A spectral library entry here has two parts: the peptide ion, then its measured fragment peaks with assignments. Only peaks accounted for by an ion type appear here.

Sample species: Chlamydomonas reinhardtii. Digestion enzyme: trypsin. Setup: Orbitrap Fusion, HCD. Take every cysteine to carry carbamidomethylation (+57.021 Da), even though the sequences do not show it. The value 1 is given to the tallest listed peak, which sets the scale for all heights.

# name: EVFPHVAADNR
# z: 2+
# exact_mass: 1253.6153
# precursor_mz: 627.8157
120.081; 0.316 = imm. F
175.119; 0.181 = y(1)
201.123; 0.565 = a(2)
229.118; 0.441 = b(2)
272.135; 0.205 = y(2)-NH3
289.162; 1.000 = y(2)
391.698; 0.546 = y(7)(2+)
440.225; 0.964 = y(8)(2+)
513.759; 0.213 = y(9)(2+)
546.262; 0.813 = y(5)
591.287; 0.181 = int. PHVAAD
618.811; 0.238 = p-H2O(2+)
645.333; 0.753 = y(6)
782.390; 0.172 = y(7)
879.442; 0.676 = y(8)
966.464; 0.275 = b(9)
END
ID confidence: almost certain